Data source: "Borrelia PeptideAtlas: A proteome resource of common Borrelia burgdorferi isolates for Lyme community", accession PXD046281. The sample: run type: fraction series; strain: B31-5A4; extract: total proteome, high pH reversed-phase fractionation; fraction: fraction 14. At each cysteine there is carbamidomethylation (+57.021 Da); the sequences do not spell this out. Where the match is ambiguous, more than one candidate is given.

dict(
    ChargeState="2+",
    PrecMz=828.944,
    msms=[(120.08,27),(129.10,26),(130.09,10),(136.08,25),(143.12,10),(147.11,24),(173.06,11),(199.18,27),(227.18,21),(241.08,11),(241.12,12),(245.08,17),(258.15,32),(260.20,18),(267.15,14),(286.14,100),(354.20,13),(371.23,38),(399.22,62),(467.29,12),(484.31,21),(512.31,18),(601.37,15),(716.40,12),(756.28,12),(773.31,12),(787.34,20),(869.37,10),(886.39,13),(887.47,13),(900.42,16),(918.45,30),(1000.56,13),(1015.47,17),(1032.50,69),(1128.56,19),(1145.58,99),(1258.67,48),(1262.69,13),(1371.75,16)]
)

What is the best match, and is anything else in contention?
N[+0.9840]GILIINSDDNNLLK
Match confidence: 0.99

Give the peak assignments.
  147.11 y1
  260.20 y2
  601.37 y5
  716.40 y6
  918.45 y8
  1032.50 y9
  1145.58 y10
  1258.67 y11
  1371.75 y12
  173.06 b2
  286.14 b3
  399.22 b4
  512.31 b5
  129.10 y1-18
  130.09 y1-17
  1015.47 y9-17
  1128.56 y10-17
  258.15 a3
  371.23 a4
  484.31 a5
  199.18 int(IL-28)
  227.18 int(IL)